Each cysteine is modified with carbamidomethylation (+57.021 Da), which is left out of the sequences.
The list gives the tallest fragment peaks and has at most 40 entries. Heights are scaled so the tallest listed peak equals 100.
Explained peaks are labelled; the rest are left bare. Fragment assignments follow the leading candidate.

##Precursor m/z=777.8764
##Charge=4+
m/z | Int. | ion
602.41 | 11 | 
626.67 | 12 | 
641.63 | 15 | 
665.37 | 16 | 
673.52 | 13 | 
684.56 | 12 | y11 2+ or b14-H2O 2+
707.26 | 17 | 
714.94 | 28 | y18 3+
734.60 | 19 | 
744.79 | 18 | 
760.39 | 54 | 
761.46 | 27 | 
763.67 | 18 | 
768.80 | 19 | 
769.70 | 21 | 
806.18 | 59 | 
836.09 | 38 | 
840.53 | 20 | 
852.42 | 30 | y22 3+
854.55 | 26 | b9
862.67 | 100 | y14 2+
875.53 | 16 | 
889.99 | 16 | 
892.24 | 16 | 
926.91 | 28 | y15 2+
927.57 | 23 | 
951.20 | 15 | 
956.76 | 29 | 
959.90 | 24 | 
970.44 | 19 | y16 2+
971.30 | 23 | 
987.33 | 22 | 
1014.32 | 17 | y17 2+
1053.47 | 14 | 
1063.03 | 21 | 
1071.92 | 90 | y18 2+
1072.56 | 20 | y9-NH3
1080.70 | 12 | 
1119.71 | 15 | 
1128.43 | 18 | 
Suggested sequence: AAVEAIADLIDSSELNEDYCIPGPFDKR
Probability: 0.90
Competing matches: none
PTMs: only the fixed ones
Monoisotopic mass: 3107.4757 Da
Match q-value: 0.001

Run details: The sample material stems from Staphylococcus aureus subsp. aureus str. Newman. Recorded for this sample: strain: Newman; material: cells; medium: chemically defined medium without methionine; treatment: methionine addition after methionine deprivation; dose: 10 mM methionine. Proteolysis was carried out with trypsin. Fragment masses are of low resolution, good to about 0.5 m/z.